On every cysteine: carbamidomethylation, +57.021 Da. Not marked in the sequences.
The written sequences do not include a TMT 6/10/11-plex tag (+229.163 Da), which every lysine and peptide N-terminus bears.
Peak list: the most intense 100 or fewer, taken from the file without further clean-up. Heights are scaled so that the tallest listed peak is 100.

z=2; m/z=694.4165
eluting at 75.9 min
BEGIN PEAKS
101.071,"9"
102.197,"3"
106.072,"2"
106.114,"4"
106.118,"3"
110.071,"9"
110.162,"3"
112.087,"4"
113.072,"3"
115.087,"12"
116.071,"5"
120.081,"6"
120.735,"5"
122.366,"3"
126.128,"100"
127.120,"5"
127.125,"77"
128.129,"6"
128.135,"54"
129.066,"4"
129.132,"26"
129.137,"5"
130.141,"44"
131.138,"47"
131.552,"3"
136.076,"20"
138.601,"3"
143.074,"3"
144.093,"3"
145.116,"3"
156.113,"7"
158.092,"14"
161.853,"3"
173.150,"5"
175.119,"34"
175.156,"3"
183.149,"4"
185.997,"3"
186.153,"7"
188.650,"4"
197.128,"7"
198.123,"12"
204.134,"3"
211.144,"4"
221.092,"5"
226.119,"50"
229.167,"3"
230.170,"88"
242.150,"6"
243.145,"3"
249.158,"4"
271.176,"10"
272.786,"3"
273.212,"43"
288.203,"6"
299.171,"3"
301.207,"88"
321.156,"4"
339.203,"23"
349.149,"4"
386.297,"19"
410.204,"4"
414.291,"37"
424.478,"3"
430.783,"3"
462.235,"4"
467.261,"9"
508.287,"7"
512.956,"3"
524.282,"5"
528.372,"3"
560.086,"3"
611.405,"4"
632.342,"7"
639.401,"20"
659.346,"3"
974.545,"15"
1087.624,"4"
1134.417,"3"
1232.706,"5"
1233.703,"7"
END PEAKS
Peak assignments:
175.119 y1
288.203 y2
508.287 y4
974.545 y8
1087.624 y9
301.207 b1
414.291 b2
639.401 b4
158.092 y1-NH3
271.176 y2-NH3
273.212 a1
386.297 a2
611.405 a4
183.149 internal-IP-CO
198.123 internal-PQ-CO
211.144 internal-IP
221.092 internal-GY
226.119 internal-PQ
242.150 internal-QL
299.171 internal-LQG
339.203 internal-IPQ
349.149 internal-QGY
462.235 internal-LQGY
467.261 internal-PQLQ
524.282 internal-PQLQG
101.071 immonium Q
112.087 immonium R-NH3
136.076 immonium Y
230.170 cleaved tag
126.128 reporter
127.120 reporter
127.125 reporter
128.129 reporter
128.135 reporter
129.132 reporter
129.137 reporter
130.141 reporter
131.138 reporter
Candidate sequences:
- AIPQLQGYLR, high
Mods: only the fixed ones
Elemental formula: C61[13C]4H107N16[15N]O16
Monoisotopic mass: 1386.8186 Da
Error: -0.1 ppm
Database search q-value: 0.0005
Source protein: Large ribosomal subunit protein eL6 (RPL6, Q02878)
Location: 263-272
Organism: Homo sapiens
Precursor neutral mass: 1386.818 Da
Order not fixed by the main ion series: P3-Q4, L5-Q6, G7-Y8

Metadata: Organism: Homo sapiens. Experimental condition: strain: HEK293; material: cell lysate; treatment: anti-myc co-immunoprecipitation (PMP22 bait); extract: anti-myc immunoprecipitate; method: TMT 6-plex, MudPIT LC-MS/MS. Enzyme: trypsin. Peptides were fragmented with HCD.